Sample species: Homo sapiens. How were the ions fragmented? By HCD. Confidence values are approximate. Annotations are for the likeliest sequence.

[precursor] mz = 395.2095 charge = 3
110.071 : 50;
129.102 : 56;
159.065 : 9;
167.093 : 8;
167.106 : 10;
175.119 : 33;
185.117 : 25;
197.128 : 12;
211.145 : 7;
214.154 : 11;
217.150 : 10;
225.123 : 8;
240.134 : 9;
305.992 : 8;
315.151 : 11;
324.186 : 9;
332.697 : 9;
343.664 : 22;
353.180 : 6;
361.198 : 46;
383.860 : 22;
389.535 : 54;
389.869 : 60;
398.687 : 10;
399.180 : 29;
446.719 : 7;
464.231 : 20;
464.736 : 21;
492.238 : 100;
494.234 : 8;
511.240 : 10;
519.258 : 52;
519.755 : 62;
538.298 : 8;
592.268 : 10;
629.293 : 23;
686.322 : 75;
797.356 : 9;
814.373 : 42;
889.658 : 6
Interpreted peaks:
175.119  y1 +R
361.198  y2 +W
492.238  y3 +M
629.293  y4 +H
315.151  y4++
686.322  y5 +G
343.664  y5++
814.373  y6 +Q
464.231  y7++ +L
797.356  y6-NH3
399.180  y6-NH3++
519.755  y8-NH3++
240.134  b2-NH3
538.298  b5-NH3
389.535  precursor-NH3+++
110.071  Imm-H
389.869  precursor-NH3+++ 13C
464.736  y7++ 13C
Peptide: KQLQGHMWR
Match confidence: 0.99
Modifications: none | Molecular formula: C52H82N18O12S | Error: -1.1 ppm | Explained intensity: 68% | Bonds covered: 7 of 8 | From protein: Enolase-phosphatase E1 (ENOPH1, Q9UHY7) | Order not shown by the fragments: K1-Q2